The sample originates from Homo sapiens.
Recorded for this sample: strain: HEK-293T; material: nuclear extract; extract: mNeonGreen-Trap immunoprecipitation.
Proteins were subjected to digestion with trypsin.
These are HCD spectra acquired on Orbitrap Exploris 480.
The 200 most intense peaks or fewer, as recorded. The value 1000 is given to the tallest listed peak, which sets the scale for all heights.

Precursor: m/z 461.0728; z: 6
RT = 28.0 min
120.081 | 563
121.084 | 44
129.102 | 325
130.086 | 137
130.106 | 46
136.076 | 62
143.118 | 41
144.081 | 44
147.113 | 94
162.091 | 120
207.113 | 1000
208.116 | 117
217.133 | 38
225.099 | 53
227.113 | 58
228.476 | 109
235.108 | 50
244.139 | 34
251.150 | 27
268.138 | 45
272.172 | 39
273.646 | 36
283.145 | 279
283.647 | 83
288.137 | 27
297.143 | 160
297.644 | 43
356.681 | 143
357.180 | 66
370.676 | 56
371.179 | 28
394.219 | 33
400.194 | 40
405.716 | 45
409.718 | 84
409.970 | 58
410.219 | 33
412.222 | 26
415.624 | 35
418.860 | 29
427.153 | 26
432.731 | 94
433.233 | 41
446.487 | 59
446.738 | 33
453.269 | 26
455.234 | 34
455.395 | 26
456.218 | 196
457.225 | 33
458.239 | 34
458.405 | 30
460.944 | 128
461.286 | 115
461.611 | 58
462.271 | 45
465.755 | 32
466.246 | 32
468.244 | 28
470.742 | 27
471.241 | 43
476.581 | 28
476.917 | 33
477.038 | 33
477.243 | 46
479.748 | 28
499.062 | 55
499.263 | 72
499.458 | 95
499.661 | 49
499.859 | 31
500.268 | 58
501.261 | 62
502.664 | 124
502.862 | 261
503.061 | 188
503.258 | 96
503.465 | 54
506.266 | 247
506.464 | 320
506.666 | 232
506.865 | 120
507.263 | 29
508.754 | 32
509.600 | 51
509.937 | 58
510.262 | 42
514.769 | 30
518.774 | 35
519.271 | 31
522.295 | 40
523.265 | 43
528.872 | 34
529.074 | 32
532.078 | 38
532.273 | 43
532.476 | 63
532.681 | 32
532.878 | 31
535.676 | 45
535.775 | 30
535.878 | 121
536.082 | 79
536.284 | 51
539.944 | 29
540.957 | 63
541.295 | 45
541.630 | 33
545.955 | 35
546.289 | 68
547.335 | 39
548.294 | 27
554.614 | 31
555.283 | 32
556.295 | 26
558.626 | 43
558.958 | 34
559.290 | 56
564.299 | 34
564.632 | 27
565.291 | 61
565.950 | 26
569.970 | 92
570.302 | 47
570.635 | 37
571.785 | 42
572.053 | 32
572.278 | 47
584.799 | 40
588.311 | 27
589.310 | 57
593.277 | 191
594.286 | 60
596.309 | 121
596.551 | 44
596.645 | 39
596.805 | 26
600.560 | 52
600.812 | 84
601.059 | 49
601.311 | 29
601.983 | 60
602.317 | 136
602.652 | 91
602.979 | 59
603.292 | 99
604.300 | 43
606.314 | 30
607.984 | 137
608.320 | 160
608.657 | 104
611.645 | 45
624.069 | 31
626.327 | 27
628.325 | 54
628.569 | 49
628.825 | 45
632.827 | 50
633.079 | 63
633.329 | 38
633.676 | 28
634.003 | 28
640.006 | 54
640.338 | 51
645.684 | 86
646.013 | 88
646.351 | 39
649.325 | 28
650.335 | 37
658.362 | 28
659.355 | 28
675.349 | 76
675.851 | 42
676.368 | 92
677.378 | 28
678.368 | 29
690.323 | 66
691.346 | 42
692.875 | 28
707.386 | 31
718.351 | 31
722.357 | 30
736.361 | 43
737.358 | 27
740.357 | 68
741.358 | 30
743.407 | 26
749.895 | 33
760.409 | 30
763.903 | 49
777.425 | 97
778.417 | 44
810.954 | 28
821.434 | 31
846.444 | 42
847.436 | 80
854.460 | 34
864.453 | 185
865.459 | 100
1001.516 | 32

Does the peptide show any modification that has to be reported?
No modification to report.

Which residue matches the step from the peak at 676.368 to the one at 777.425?
The peaks are 101.057 apart, matching threonine (T) with residue mass 101.048.

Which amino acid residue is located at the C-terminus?
Lysine, written K.

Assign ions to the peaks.
147.113 → y1
547.335 → y4
676.368 → y5
777.425 → y6
864.453 → y7
432.731 → y7++
1001.516 → y8
501.261 → y8++
692.875 → y11++
810.954 → y13++
540.957 → y13+++
854.460 → y14++
569.970 → y14+++
607.984 → y15+++
645.684 → y16+++
235.108 → b2
690.323 → b6
470.742 → b8++
554.614 → b14+++
129.102 → y1-H2O
130.086 → y1-NH3
658.362 → y5-H2O
659.355 → y5-NH3
760.409 → y6-NH3
846.444 → y7-H2O
847.436 → y7-NH3
606.314 → y10-NH3++
207.113 → a2
458.239 → parent-NH3^6
456.218 → int SRPD
120.081 → imm. F
121.084 → imm. F M+1
130.106 → y1-H2O M+1
208.116 → a2 M+1
433.233 → y7++ M+1
457.225 → int SRPD M+1
458.405 → parent-NH3^6 M+1
541.295 → y13+++ M+1
541.630 → y13+++ M+2
570.302 → y14+++ M+1
570.635 → y14+++ M+2
608.320 → y15+++ M+1
608.657 → y15+++ M+2
646.013 → y16+++ M+1
646.351 → y16+++ M+2
865.459 → y7 M+1

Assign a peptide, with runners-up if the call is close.
1) SFSRPDHLNSHVRQVHSTERPFK (0.99)

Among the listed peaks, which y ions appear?
y1, y4, y5, y6, y7, y8, y11, y13, y14, y15 and y16.

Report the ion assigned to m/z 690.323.
The peak at m/z 690.323 is b6: the first 6 residues (SFSRPD), charge 1+.